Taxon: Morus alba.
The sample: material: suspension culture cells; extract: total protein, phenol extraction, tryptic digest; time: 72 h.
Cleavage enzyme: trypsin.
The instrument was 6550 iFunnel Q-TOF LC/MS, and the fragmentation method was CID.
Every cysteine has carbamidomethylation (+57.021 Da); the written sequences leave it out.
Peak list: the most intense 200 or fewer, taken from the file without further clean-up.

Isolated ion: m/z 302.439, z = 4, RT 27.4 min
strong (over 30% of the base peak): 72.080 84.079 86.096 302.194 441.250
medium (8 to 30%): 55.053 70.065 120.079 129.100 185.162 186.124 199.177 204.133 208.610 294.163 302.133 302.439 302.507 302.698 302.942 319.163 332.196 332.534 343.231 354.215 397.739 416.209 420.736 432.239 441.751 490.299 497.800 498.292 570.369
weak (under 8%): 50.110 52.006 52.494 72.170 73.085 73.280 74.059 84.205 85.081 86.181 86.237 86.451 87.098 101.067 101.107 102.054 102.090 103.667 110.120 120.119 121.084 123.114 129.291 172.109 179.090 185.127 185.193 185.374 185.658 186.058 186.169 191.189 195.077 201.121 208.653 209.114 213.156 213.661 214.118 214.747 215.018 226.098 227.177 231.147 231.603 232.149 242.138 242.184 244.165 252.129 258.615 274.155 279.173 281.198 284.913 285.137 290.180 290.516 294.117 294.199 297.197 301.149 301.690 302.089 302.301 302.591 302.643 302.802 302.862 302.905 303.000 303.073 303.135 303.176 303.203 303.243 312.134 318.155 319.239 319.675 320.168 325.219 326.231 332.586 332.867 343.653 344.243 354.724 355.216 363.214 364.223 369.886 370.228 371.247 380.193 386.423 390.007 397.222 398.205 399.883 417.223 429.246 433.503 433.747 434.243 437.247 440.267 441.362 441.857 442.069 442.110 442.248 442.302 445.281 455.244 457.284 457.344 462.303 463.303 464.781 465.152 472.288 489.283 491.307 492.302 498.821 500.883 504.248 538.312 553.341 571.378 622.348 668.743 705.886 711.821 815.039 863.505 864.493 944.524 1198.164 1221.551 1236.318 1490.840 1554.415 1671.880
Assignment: VILSSHLGRPK
Certainty: firm
PTMs: none; Calculated mass: 1205.7244 Da; Bond coverage: 9 of 10; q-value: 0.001; Protein match: Phosphoglycerate kinase (L484_003011, W9R524); Protein positions: 131-141; Order taken from the database: G8-R9
Matched peaks: 70.065 = immonium P | 72.080 = immonium V | 73.085 = immonium V 13C | 74.059 = y1²⁺ | 84.079 = immonium K-NH3 | 86.096 = immonium L/I | 101.107 = immonium K | 129.100 = y1-H2O | 185.162 = a2 | 201.121 = int. LS | 213.156 = b2 | 244.165 = y2 | 332.196 = y9³⁺ | 354.215 = y6²⁺ | 369.886 = y10³⁺ | 397.739 = y7²⁺ | 432.239 = y8-H2O²⁺ | 440.267 = y4-NH3 | 441.250 = y8²⁺ | 441.751 = y8²⁺ 13C | 457.284 = y4 | 489.283 = y9-NH3²⁺ | 497.800 = y9²⁺ | 553.341 = y5-NH3 | 570.369 = y5